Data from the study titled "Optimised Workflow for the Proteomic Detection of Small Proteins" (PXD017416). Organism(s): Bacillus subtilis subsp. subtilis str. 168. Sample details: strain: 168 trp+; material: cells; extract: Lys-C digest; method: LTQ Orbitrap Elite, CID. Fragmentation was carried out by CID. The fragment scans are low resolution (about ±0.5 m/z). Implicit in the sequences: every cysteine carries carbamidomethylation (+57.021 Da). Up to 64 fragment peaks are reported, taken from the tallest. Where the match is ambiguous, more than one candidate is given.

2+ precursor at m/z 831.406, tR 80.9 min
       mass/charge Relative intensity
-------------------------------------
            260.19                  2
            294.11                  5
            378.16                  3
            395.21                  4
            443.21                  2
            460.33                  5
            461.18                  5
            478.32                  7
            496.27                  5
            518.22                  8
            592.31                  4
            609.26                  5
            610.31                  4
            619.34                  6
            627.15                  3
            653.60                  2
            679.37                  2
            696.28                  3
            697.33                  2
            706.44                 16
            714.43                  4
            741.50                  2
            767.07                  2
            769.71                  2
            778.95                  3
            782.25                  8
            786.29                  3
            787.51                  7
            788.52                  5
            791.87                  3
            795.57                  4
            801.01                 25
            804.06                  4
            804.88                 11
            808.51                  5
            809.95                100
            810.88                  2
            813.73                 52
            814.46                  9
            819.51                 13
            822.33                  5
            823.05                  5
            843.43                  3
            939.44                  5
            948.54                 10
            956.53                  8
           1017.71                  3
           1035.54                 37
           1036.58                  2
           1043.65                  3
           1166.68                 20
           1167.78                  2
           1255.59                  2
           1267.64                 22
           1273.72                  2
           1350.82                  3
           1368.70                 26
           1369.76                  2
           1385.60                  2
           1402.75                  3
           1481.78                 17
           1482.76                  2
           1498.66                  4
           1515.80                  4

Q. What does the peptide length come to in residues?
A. The peptide has 14 residues.

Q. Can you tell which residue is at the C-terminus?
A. Lysine (K).

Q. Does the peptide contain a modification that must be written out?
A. Yes. To be listed: carbamylation on the N-terminus.

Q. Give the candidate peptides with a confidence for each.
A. [Carbamyl]-HLTTMSELSTEEIK, 0.85

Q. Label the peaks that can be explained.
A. 260.19 y2, 518.22 y4, 619.34 y5, 706.44 y6, 819.51 y7, 948.54 y8, 1035.54 y9, 1166.68 y10, 1267.64 y11, 1368.70 y12, 1481.78 y13, 741.50 y13++, 294.11 b2, 395.21 b3, 496.27 b4, 714.43 b6, 843.43 b7, 956.53 b8, 1043.65 b9, 1273.72 b11, 1402.75 b12, 1515.80 b13, 478.32 b4-H2O, 609.26 b5-H2O, 696.28 b6-H2O, 1255.59 b11-H2O, 1036.58 y9 isotope, 1167.78 y10 isotope, 1369.76 y12 isotope, 1482.76 y13 isotope

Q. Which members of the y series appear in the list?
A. y2, y4, y5, y6, y7, y8, y9, y10, y11, y12 and y13.

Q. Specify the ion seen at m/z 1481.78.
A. That's y13 at m/z 1481.78, in other words the last 13 residues (LTTMSELSTEEIK), charge 1+.

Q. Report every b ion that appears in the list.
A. b2, b3, b4, b6, b7, b8, b9, b11, b12 and b13.

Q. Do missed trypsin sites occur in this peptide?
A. The peptide contains none.